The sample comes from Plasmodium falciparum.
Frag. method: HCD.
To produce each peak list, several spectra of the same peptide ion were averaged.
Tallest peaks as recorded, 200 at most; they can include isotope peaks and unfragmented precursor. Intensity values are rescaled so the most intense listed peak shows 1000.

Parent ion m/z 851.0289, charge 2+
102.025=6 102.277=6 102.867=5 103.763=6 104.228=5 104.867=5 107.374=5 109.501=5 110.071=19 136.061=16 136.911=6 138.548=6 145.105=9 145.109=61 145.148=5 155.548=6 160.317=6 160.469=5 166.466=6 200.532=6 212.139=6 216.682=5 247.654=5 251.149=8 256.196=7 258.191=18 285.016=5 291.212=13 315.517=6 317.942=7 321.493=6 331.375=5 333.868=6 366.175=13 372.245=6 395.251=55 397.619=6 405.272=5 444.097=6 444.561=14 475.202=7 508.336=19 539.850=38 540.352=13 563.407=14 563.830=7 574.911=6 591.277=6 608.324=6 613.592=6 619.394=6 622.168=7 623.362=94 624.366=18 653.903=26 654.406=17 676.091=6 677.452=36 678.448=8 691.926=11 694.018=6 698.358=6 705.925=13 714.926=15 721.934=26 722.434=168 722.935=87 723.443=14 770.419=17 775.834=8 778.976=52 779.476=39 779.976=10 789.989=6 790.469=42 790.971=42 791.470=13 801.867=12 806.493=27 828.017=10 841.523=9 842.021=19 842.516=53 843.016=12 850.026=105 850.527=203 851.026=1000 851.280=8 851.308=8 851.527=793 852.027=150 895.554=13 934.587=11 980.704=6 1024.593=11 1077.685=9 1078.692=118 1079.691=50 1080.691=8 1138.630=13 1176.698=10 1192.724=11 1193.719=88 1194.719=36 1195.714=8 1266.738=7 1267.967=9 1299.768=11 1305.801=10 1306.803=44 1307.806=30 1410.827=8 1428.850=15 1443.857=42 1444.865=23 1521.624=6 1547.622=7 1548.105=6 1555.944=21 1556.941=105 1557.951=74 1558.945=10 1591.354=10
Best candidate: [iTRAQ4plex]-IHIDK[iTRAQ4plex]ENK[iTRAQ4plex]K[iTRAQ4plex] [99%]
Mods: an iTRAQ 4-plex tag on the N-terminus, an iTRAQ 4-plex tag on K5, an iTRAQ 4-plex tag on K8 and an iTRAQ 4-plex tag on K9
Elemental formula: C65[13C]12H133N19[15N]4O19
Explained intensity: 73%
Residues whose order the peaks leave open: none
Peaks accounted for: 851.026 -> p++, 851.527 -> p++ isotope, 722.434 -> y(8)++, 852.027 -> p++ 2nd isotope, 1078.692 -> y(5), 623.362 -> b(4), 1193.719 -> y(6), 722.935 -> y(8)++ isotope, 145.109 -> whole tag, 395.251 -> b(2), 842.516 -> p-NH3++, 1079.691 -> y(5) isotope, 1306.803 -> y(7), 1443.857 -> y(8), 539.850 -> y(5)++, 1194.719 -> y(6) isotope, 677.452 -> y(3), 1307.806 -> y(7) isotope, 806.493 -> y(4), 653.903 -> y(7)++, 1444.865 -> y(8) isotope, 508.336 -> b(3), 842.021 -> p-H2O++, 110.071 -> imm H, 624.366 -> b(4) isotope, 258.191 -> b(1), 654.406 -> y(7)++ isotope, 723.443 -> y(8)++ 2nd isotope, 563.407 -> y(2), 895.554 -> b(5), 540.352 -> y(5)++ isotope, 291.212 -> y(1), 705.925 -> b(8)++, 1138.630 -> b(7), 366.175 -> int HID, 843.016 -> p-NH3++ isotope, 1024.593 -> b(6), 1176.698 -> y(6)-NH3, 1080.691 -> y(5) 2nd isotope, 251.149 -> int HI, 1410.827 -> b(8), 1195.714 -> y(6) 2nd isotope, 678.448 -> y(3) isotope